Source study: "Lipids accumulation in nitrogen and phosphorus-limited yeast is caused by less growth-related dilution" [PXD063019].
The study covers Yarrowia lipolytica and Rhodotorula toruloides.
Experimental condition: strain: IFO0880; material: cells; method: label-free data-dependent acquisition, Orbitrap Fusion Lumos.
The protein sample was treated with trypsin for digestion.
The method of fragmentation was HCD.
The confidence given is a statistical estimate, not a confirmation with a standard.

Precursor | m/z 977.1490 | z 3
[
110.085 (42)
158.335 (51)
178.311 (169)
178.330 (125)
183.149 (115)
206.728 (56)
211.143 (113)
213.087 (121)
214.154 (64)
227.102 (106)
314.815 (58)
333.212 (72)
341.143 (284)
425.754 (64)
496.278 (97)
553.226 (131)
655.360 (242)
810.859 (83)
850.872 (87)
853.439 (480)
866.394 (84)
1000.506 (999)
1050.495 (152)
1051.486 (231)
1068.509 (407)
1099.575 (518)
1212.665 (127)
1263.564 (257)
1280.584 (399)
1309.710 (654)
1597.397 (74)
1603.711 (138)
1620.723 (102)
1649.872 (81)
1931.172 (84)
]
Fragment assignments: y3 +SVK (333.212), y4 +Y (496.278), y8 (853.439), y9 +F (1000.506), y10 +V (1099.575), y11 +L (1212.665), y12 +P (1309.710), y12 2+ (655.360), b9 (1068.509), b11 +PD (1280.584), b14 +PEN (1620.723), b14 2+ (810.859), b7-NH3 (866.394), b9-H2O (1050.495), b9-NH3 (1051.486), b11-NH3 (1263.564), b14-NH3 (1603.711), b15-NH3 2+ (850.872), a2 (214.154), PL-CO internal (183.149), PL internal (211.143), PD internal (213.087), PE internal (227.102), PEN internal (341.143), PDPEN internal (553.226)
Matches:
1. QLFEHLDNAPDPENPLVFGNSVYSVK 90%
Chemical formula: C133H197N33O42 | Precursor error: -1.4 ppm | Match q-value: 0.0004 | Neutral mass: 2928.425 Da | Residues whose order the peaks leave open: Q1-A9, P10-D11, P12-N14, G19-V22, S24-K26